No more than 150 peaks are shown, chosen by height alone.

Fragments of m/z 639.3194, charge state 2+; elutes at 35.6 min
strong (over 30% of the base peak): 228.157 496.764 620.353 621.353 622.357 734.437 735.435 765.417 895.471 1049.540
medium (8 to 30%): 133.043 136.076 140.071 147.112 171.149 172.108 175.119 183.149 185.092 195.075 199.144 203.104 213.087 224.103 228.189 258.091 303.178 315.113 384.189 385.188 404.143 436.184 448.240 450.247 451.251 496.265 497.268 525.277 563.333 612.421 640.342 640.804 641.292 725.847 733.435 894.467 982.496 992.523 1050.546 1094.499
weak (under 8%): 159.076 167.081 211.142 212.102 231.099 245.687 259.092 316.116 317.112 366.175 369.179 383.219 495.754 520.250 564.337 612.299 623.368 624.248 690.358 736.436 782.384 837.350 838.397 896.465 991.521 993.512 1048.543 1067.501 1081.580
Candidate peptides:
  ETGPC[+57.0215]LGLFQR (high, 99%)
Formula: C55H88N16O17S | Monoisotopic mass: 1276.6234 Da | Error: +0.7 ppm | Order not fixed by the main ion series: E1-T2, G3-C5
Explained peaks: imm C(cam) 133.04; y1 175.12; a2 203.10; b2-H2O 213.09; b2 231.10; y2 303.18; int. GPC[+57.0215] 315.11; y3 450.25; y3 isotope 451.25; y4 563.33; y4 isotope 564.34; y5 620.35; y6 733.44

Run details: The sample comes from Equus caballus. The protease here was trypsin. Fragmentation: HCD; instrument: Q Exactive HF.